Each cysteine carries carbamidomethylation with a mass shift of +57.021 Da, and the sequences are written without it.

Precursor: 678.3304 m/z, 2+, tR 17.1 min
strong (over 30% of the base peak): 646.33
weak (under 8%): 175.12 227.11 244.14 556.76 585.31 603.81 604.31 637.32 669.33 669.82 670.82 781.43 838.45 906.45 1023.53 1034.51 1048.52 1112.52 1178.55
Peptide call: SRPYMASLQM[+15.9949]R (90%)
Modified residues: oxidation on M10 | Elemental formula: C56H94N18O17S2 | Share of listed intensity explained: 89% | Backbone bonds with an ion: 4 of 10 | Neutral mass: 1354.646 Da | Order not fixed by the main ion series: S1-R2, P3-L8
Explained peaks: 175.12 is y(1), 227.11 is b(2)-NH3, 244.14 is b(2), 556.76 is y(9)++, 646.33 is precursor-CH4SO++, 669.82 is precursor-NH3++, 906.45 is b(8), 1034.51 is b(9), 1048.52 is y(9)-CH4SO, 1112.52 is y(9)

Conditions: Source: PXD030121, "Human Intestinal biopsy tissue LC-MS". Organism(s): Homo sapiens. Experimental condition: material: colon biopsy tissue; clinical group: severe ulcerative colitis; treatment: none (no infliximab history). The peptides come from proteins digested with trypsin. Which instrument and fragmentation? Orbitrap Exploris 480 and HCD.